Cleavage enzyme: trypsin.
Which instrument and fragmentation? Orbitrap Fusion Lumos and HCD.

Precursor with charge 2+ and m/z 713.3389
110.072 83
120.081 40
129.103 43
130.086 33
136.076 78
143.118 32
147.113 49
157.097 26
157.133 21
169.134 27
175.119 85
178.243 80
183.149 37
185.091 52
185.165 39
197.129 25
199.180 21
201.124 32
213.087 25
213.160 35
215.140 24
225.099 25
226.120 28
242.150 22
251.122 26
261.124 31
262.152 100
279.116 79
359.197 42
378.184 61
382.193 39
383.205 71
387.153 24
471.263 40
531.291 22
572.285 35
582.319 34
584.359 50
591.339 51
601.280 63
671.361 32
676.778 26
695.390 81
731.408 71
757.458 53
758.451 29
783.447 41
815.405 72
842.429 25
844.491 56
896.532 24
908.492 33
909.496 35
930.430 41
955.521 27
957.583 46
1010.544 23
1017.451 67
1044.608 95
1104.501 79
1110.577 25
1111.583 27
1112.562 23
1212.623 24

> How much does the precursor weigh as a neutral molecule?
1424.663 Da, which is the difference m/z − 1.00728 multiplied by 2.

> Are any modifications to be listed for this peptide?
Yes; cyclisation to pyroglutamate on the N-terminus.

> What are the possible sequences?
(-17.03)-QIPSSDGSVSYFR (99%)

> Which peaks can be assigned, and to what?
{"y1": 175.119, "b11": 1104.501, "immonium Y": 136.076, "y7": 815.405, "y9": 1017.451, "y11^2": 601.280, "y8": 930.430, "immonium F": 120.081, "y4": 572.285, "y5": 671.361, "a2": 197.129, "PSSD internal": 387.153}

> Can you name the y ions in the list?
y1, y4, y5, y7, y8, y9 and y11.